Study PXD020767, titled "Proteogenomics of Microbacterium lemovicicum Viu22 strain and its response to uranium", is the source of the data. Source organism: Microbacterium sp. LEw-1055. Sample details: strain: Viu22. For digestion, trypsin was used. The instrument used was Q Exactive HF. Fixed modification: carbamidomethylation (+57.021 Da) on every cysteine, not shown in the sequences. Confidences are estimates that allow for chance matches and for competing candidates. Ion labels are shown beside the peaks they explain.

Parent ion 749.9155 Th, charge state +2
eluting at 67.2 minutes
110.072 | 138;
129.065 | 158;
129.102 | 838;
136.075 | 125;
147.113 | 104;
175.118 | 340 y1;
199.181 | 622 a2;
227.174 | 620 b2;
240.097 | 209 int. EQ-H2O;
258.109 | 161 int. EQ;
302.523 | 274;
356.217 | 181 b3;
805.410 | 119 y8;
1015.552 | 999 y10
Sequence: ILEQPLSTLSGGQR 0.90
Formula: C64H111N19O22 | Calculated monoisotopic mass: 1497.8151 Da | Precursor mass error: +0.9 ppm | Share of listed intensity explained: 67% | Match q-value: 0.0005 | Residues whose order the peaks leave open: P5-L6, S7-Q13